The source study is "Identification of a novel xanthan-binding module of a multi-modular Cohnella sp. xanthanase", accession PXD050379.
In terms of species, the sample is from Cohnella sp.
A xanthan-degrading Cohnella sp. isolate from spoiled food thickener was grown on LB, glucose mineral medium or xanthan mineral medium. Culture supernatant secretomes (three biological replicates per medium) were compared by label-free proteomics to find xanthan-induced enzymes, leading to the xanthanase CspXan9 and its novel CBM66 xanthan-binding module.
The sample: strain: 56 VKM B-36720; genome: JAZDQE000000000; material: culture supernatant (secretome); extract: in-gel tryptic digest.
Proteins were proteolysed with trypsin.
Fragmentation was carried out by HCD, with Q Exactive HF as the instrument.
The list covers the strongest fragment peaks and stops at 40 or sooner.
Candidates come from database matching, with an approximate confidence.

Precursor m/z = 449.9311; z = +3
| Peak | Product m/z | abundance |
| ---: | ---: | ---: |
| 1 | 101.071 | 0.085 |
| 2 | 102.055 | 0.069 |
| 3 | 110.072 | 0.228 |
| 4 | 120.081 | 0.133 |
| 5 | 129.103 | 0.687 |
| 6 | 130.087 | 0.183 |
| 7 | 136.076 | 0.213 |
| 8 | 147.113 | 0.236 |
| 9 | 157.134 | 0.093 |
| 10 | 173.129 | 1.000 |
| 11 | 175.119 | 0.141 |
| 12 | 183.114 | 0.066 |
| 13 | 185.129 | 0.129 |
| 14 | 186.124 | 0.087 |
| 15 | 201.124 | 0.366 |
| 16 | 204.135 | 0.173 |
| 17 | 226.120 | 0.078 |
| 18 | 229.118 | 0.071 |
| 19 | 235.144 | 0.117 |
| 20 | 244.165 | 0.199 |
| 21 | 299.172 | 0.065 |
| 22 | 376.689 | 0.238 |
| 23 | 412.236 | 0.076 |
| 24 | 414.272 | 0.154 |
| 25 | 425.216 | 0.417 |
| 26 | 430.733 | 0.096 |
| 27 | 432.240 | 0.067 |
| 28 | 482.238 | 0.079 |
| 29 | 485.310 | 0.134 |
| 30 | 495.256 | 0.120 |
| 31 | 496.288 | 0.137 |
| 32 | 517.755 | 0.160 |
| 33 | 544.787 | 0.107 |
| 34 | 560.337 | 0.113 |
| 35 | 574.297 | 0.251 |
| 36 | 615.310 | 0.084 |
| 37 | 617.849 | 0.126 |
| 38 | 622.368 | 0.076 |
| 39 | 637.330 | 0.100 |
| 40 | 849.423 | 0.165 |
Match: LDKAGQIHAPIGK
P(correct): 0.99
Chemical formula: C60H102N18O17 | Theoretical neutral mass: 1346.7670 Da | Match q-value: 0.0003 | Precursor neutral mass: 1346.771 Da | Residues the ladder does not order: A4-I7, P10-I11
Assignments:
101.071 Q immonium
110.072 H immonium
129.103 y1-H2O
130.087 y1-NH3
147.113 y1
186.124 y2-H2O
201.124 a2
204.135 y2
229.118 b2
299.172 internal GQI
412.236 y12+++
414.272 y4
432.240 b8++
485.310 y5
496.288 y10++
560.337 y11++
617.849 y12++
622.368 y6